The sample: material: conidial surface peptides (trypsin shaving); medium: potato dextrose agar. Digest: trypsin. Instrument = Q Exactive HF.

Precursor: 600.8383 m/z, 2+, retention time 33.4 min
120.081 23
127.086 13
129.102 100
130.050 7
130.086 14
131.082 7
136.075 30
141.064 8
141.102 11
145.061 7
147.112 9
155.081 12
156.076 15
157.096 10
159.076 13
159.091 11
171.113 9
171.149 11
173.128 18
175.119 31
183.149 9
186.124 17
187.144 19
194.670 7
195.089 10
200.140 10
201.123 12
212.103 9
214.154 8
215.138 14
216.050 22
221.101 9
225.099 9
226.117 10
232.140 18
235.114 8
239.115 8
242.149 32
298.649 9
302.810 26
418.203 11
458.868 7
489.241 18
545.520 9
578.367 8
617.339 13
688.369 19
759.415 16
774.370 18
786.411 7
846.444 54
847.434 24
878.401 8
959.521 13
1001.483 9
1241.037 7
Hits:
1. AGIISAAKAGEGR | near certain
Mods: none
Theoretical neutral mass: 1199.6622 Da
Matched intensity: 27%
Marked peaks:
175.119  y1
214.154  a3
232.140  y2
242.149  b3
418.203  y4
489.241  y5
617.339  y6
688.369  y7
759.415  y8
846.444  y9
959.521  y10